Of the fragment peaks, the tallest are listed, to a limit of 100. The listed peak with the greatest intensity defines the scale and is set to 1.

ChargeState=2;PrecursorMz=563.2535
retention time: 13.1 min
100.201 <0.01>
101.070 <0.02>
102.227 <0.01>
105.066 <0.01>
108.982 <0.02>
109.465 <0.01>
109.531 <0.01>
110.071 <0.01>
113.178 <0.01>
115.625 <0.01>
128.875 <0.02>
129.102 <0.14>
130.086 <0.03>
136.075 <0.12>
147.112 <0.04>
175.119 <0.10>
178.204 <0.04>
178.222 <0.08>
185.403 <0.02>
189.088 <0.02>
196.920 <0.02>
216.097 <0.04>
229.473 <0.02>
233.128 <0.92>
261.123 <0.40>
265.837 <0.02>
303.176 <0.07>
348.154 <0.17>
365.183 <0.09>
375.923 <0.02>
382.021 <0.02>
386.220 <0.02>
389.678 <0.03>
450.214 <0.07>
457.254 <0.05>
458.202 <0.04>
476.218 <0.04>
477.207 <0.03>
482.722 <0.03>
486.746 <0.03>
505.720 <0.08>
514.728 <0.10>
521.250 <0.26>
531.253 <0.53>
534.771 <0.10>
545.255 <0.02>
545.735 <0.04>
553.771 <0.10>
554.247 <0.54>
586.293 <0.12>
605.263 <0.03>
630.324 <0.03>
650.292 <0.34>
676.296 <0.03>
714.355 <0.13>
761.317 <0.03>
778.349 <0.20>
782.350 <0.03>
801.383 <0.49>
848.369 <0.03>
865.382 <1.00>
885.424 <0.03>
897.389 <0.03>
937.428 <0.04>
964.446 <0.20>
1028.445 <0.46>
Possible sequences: {"PYSQEAM[+15.9949]QR": 0.99}
Modifications: oxidation on M7
Molecular formula: C46H72N14O17S
Calculated mass: 1124.4921 Da
Explained intensity: 85%
Measured neutral mass: 1124.492 Da
Stretches of unproven order: none
Interpreted peaks: imm. Q = 101.07, imm. Y = 136.08, y1+ = 175.12, int. SQ = 216.10, a2+ = 233.13, b2+ = 261.12, y2+ = 303.18, b3+ = 348.15, y3-CH4SO+ = 386.22, y6++ = 389.68, y3+ = 450.21, y4-CH4SO+ = 457.25, b4-H2O+ = 458.20, b4+ = 476.22, y8-CH4SO++ = 482.72, y8-H2O++ = 505.72, y8++ = 514.73, y4+ = 521.25, prec-CH4SO++ = 531.25, prec-H2O++ = 554.25, y5-CH4SO+ = 586.29, b5+ = 605.26, y5+ = 650.29, b6+ = 676.30, y6-CH4SO+ = 714.36, y6-NH3+ = 761.32, y6+ = 778.35, y7-CH4SO+ = 801.38, y7+ = 865.38, y8-CH4SO+ = 964.45, y8+ = 1028.45

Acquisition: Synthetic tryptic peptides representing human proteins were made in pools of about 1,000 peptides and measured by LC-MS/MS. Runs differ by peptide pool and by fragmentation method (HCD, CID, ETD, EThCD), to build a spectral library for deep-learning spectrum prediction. The sample: run type: standard; material: synthetic tryptic peptide pool. Precursors were fragmented using HCD; instrument: Orbitrap Fusion ETD. Source: synthetic peptides.